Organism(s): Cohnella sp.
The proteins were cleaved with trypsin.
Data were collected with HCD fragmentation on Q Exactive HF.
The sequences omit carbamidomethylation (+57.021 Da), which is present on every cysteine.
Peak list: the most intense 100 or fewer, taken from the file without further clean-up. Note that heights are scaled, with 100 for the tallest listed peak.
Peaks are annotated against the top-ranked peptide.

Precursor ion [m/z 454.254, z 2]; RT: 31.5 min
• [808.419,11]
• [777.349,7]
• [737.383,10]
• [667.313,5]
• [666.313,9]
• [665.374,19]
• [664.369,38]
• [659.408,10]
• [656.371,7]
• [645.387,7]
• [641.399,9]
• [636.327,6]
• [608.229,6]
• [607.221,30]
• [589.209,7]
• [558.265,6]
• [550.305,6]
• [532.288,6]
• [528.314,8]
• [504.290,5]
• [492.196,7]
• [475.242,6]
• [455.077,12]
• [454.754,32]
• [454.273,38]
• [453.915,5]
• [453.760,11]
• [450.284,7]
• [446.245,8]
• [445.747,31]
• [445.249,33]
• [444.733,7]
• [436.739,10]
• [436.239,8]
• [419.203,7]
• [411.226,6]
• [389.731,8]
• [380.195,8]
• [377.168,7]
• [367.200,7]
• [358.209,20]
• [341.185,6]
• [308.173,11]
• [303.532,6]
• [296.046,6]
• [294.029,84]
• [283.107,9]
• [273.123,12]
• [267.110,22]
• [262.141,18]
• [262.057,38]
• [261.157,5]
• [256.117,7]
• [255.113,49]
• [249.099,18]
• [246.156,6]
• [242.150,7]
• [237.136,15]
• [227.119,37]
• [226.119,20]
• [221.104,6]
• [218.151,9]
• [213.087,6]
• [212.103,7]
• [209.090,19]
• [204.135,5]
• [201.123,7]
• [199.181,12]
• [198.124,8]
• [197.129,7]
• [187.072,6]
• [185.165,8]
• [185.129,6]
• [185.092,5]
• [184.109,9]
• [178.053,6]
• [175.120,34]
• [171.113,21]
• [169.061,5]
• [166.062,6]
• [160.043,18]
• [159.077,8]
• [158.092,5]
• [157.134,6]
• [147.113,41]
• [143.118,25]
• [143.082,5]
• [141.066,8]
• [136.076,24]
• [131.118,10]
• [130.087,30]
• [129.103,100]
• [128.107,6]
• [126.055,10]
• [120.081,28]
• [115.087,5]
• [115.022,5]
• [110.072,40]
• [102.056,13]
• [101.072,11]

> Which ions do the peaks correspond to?
m/z 129.10: y1-H2O
m/z 147.11: y1
m/z 110.07: Imm-H
m/z 445.25: prec-H2O++
m/z 445.75: prec-H2O++ 13C
m/z 130.09: y1-NH3
m/z 267.11: b2
m/z 358.21: y3
m/z 249.10: b2-H2O
m/z 102.06: a1
m/z 308.17: internal HLG
m/z 641.40: y6
m/z 380.20: b3
m/z 446.25: prec-H2O++ 13C2
m/z 528.31: y5
m/z 389.73: y7++
m/z 419.20: b4-H2O
m/z 532.29: b5-H2O
m/z 341.19: y3-NH3
m/z 550.31: b5
m/z 261.16: y2

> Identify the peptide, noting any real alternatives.
1. EHLGLPNK [firm]

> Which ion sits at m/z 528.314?
Peak at m/z 528.314, assigned y5: the last 5 residues (GLPNK), charge 1+.